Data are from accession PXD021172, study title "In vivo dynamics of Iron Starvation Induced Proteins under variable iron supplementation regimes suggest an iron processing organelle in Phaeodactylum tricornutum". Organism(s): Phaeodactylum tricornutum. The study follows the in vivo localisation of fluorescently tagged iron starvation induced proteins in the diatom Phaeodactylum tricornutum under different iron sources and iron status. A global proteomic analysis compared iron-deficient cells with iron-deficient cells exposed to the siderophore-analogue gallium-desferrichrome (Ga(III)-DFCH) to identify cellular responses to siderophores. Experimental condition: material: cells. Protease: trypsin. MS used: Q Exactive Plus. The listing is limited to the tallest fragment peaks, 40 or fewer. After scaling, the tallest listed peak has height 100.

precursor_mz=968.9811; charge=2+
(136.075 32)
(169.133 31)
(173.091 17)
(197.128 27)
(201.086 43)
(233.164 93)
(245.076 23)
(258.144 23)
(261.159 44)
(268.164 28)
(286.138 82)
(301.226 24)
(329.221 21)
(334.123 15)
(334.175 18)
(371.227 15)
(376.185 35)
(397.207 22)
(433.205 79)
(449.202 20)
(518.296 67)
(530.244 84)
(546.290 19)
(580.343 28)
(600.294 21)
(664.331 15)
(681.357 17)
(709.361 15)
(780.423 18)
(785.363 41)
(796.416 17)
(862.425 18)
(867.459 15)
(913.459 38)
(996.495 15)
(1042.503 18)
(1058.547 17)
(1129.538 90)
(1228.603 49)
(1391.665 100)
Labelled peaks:
y3+ +AED	334.123
y5+ +PV	530.244
y8+ +GPT	785.363
y9+ +K	913.459
y10+ +E	1042.503
y11+ +S	1129.538
y12+ +V	1228.603
y13+ +Y	1391.665
b2+ +FL	261.159
b3+ +D	376.185
b4+ +G	433.205
b5+ +I	546.290
y2-H2O+	245.076
a2+	233.164
a5+	518.296
internal PV-CO	169.133
internal AE-CO	173.091
internal PV	197.128
internal AE	201.086
internal EK	258.144
internal PVA	268.164
internal LDG	286.138
internal GIY	334.175
internal PVAE	397.207
internal DGIY	449.202
immonium Y	136.075
Potential peptides:
1. FLDGIYVSEKGPTPVAED [near certain, 99%]
Modified residues: none
Chemical formula: C88H133N19O30
Theoretical neutral mass: 1935.9466 Da
Mass error: +0.6 ppm
Bond coverage: 11 of 17
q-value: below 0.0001
Protein: Large ribosomal subunit protein uL6 alpha-beta domain-containing protein (PHATRDRAFT_19025, B7FUB2)
Location: 188-205
Taxon: Phaeodactylum tricornutum